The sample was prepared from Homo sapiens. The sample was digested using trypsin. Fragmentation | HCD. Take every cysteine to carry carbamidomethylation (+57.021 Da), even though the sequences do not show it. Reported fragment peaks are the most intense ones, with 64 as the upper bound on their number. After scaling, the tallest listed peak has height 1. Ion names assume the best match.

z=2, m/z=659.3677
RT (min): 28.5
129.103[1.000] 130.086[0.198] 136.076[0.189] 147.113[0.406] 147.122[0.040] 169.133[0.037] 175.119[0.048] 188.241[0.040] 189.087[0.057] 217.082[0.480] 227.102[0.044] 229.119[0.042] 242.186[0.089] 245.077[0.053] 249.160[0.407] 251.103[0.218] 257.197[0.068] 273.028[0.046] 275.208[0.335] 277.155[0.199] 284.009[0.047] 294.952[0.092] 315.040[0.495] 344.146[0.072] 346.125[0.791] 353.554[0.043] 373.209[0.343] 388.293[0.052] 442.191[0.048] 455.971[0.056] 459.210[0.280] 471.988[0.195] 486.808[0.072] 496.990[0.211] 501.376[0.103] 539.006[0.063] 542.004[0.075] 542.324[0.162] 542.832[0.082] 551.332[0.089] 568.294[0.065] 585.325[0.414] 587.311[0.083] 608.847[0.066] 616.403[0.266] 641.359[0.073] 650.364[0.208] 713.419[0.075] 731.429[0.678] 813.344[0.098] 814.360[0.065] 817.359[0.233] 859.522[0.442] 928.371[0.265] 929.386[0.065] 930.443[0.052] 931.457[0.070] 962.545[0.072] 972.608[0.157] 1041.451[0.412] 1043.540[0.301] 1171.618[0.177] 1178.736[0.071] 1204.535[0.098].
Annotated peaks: 147.113 (y1) | 275.208 (y2) | 388.293 (y3) | 501.376 (y4) | 616.403 (y5) | 731.429 (y6) | 859.522 (y7) | 972.608 (y8) | 486.808 (y8^2) | 551.332 (y9^2) | 608.847 (y10^2) | 217.082 (b2) | 346.125 (b3) | 459.210 (b4) | 587.311 (b5) | 817.359 (b7) | 930.443 (b8) | 1043.540 (b9) | 1171.618 (b10) | 129.103 (y1-H2O) | 130.086 (y1-NH3) | 257.197 (y2-H2O) | 713.419 (y6-H2O) | 542.324 (y9-H2O^2) | 189.087 (a2) | 650.364 (precursor-H2O^2) | 229.119 (internal-DL) | 242.186 (internal-LK) | 245.077 (internal-DE) | 344.146 (internal-N(deam)DL)
Peptide matches:
1. TDELKN(deam)DLLKK (very strong, 99%)
Chemical formula: C57H100N14O21
Calculated mass: 1316.7187 Da
Error: +1.6 ppm
Share of listed intensity explained: 60%
Bond coverage: 10 of 10
Protein match: AMSH-like protease (STAMBPL1, Q96FJ0)
Position in protein: 118-128
Species: Homo sapiens
Residues whose order the peaks leave open: none